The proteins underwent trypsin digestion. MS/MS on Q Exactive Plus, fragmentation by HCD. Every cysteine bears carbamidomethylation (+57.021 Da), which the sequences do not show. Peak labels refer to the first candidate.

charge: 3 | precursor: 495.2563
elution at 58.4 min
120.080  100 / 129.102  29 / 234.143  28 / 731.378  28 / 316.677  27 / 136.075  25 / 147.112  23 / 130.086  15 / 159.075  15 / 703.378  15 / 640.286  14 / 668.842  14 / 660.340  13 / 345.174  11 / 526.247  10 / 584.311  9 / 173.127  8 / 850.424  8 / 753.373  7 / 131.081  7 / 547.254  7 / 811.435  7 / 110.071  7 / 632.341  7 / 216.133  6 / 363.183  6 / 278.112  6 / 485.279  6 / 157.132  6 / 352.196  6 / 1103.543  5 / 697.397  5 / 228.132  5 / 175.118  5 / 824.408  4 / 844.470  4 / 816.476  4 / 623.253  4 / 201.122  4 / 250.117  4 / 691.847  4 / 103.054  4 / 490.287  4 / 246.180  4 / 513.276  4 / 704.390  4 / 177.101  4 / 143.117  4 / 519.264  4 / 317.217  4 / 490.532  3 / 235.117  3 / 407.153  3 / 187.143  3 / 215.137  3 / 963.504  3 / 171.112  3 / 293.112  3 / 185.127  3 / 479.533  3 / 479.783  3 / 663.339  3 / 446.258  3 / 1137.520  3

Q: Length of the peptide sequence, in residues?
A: The peptide is 15 residues long.

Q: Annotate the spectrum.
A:
147.112 y1 +K
246.180 y2 +V
317.217 y3 +A
446.258 y4 +E
850.424 y8
963.504 y9 +I
663.339 y13^2
691.847 y14^2 +G
159.075 b2 +TG
129.102 y1-H2O
130.086 y1-NH3
131.081 a2
110.071 imm(H)
120.080 imm(F)

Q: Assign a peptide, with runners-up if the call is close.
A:
- TGAGPHIFAADEAVK 99%

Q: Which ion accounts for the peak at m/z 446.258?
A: m/z 446.258 is due to y4, that is, the last 4 residues (EAVK), charge 1+.